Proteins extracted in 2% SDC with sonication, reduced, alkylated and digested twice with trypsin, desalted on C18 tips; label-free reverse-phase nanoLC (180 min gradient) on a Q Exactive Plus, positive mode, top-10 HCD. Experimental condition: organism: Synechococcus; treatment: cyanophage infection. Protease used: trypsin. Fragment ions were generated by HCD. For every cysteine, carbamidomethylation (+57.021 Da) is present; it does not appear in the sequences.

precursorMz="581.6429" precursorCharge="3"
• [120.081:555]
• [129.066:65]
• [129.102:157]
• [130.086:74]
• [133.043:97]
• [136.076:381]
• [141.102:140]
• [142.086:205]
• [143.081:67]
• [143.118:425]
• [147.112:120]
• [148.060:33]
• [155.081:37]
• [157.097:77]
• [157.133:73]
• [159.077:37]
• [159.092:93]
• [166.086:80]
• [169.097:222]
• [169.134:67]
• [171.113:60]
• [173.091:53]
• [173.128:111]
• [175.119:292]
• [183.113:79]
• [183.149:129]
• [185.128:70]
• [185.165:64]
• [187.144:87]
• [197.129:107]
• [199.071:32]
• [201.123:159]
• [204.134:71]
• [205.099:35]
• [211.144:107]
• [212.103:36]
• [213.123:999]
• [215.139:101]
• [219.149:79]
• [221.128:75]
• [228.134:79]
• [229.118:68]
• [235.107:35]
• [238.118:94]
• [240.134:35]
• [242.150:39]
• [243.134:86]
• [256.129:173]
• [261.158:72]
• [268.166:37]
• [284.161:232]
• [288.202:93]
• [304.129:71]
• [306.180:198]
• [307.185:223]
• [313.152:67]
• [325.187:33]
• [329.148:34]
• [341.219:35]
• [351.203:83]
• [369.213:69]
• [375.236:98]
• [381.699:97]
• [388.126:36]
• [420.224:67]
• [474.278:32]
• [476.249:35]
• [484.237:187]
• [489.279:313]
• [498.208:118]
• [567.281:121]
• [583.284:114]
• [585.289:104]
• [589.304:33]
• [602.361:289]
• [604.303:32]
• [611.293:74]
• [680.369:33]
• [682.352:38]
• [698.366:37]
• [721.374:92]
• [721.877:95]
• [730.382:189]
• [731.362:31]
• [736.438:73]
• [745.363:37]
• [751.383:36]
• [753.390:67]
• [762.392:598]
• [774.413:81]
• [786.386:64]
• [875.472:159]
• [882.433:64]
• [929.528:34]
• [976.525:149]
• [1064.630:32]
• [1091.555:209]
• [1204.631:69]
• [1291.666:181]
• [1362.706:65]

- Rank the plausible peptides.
  [Acetyl]-VAAPASLDTLCINSIR
Chance of being right: 99%

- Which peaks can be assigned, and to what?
  213.123: b2+, 762.392: y6+, 489.279: y4+, 175.119: y1+, 602.361: y5+, 284.161: b3+, 1091.555: y9+, 142.086: b1+, 730.382: y13++, 484.237: internal PASLD, 1291.666: y11+, 256.129: internal PAS, 875.472: y7+, 976.525: y8+, 585.289: internal PASLDT, 375.236: y3+, 381.699: y6++, 133.043: immonium C(cam), 721.877: y13-H2O++ 13C, 238.118: internal PAS-H2O, 288.202: y2+, 721.374: y13-H2O++, 185.128: a2+, 369.213: internal PASL, 1204.631: y10+, 1362.706: y12+, 745.363: y6-NH3+, 240.134: internal AAP

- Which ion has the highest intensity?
  Ion b2+ is the peak at m/z 213.123: the first 2 residues (VA), charge 1+.